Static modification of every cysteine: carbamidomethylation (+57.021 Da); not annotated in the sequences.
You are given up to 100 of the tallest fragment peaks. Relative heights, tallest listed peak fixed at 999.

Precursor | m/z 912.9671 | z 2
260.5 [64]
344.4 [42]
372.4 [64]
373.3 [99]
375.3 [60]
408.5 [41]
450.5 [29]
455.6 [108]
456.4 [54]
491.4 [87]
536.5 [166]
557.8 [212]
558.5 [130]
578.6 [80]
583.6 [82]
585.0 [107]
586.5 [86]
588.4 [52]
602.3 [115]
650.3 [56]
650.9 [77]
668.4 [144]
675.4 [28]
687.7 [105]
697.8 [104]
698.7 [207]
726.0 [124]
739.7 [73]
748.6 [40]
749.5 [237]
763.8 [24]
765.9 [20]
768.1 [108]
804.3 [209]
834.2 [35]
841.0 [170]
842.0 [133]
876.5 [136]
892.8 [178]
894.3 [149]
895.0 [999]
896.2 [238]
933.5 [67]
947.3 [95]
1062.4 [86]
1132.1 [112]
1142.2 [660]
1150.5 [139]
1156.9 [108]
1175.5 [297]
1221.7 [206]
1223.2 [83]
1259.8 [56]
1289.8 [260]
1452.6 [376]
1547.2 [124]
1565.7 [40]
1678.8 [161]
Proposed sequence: (ac)-VSDFLAEEEINYILK
ID confidence: highly likely
Backbone bonds with an ion: 11 of 14
Protein match: Protein FAM83B (FAM83B, Q5T0W9)
Precursor neutral mass: 1823.920 Da
Fragment ions: 373.3 y3; 491.4 b4; 536.5 y4; 586.5 b5-H2O; 602.3 y10-H2O^2; 650.3 y5; 675.4 b6; 804.3 b7; 933.5 b8; 1062.4 b9; 1150.5 y9; 1175.5 b10; 1221.7 y10; 1289.8 b11; 1452.6 b12; 1565.7 b13; 1678.8 b14

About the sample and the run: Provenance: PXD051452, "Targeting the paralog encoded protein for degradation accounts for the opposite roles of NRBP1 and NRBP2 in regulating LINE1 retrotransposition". Sampled organism(s): Homo sapiens. Conditions of this sample: strain: MCF-7; material: cells; extract: immunoprecipitate, in-gel trypsin digest. Peptides were produced with trypsin as the protease. Fragment m/z values are accurate only to about 0.5.